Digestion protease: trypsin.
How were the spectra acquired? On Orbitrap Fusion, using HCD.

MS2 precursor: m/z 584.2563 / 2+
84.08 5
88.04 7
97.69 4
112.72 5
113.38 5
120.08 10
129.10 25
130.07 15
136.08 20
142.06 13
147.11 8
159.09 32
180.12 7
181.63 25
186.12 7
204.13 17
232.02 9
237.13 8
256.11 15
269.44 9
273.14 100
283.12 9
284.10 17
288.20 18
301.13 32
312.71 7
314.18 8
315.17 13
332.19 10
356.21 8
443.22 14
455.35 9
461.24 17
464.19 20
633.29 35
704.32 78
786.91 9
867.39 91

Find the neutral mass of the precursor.
From (m/z − 1.00728) × 2 we get 1166.498 Da.

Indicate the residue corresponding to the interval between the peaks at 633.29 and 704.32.
Observed 71.03, residue mass 71.04, matched to alanine (A).

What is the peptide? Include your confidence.
NWYAGDEQGK
Assignment confidence: 99%
Other contenders: none in contention

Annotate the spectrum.
273.14 a2 | 867.39 y8 | 704.32 y7 | 633.29 y6 | 159.09 imm. W | 301.13 b2 | 129.10 y1-H2O | 136.08 imm. Y | 464.19 b3 | 461.24 y4 | 204.13 y2 | 443.22 y4-H2O | 315.17 y3-NH3 | 332.19 y3 | 283.12 b2-H2O | 147.11 y1 | 314.18 y3-H2O | 88.04 imm. D | 186.12 y2-H2O | 84.08 imm. K-NH3

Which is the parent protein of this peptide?
Iron-sulfur cluster assembly SufBD family protein ABCI8, chloroplastic (ABCI8, Q9ZS97), residues 347 to 356 (other genes whose proteins hold it: 2).

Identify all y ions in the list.
y1, y2, y3, y4, y6, y7 and y8.